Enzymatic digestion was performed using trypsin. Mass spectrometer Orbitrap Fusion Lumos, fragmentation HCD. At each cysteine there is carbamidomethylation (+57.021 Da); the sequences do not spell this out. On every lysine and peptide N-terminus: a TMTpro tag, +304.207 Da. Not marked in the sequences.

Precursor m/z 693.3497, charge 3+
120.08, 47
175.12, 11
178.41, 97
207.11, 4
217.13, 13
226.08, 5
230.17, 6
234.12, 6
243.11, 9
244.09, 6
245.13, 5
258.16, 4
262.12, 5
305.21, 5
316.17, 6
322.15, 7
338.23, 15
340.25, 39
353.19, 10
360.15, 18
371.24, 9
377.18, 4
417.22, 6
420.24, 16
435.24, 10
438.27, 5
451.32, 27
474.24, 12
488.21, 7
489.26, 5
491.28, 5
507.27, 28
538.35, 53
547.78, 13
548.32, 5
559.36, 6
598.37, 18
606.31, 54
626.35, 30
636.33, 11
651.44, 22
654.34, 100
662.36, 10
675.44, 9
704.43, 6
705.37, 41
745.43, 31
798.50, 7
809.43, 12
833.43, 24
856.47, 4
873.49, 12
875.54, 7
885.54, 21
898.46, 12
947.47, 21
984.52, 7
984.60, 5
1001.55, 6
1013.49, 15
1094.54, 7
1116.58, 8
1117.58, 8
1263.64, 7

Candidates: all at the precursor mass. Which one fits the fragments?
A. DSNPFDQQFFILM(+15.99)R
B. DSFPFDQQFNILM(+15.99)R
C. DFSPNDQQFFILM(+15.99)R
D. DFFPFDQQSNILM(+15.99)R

Candidate B, DSFPFDQQFNILM(+15.99)R. Matched b and y ions per candidate: 6 for A, 11 for B, 6 for C and 6 for D.

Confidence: confident, 99%
Fragment assignments: 175.12 = y1, 322.15 = y2, 435.24 = y3, 548.32 = y4, 662.36 = y5, 809.43 = y6, 420.24 = b1, 507.27 = b2, 654.34 = b3, 898.46 = b5, 1013.49 = b6, 258.16 = y2-64, 371.24 = y3-64, 598.37 = y5-64, 745.43 = y6-64, 873.49 = y7-64, 1001.55 = y8-64, 1116.58 = y9-64, 1263.64 = y10-64, 489.26 = b2-18, 636.33 = b3-18, 626.35 = a3, 360.15 = internal PFD, 488.21 = internal PFDQ, 120.08 = Imm-F, 305.21 = tag ion, 1117.58 = y9-64 isotope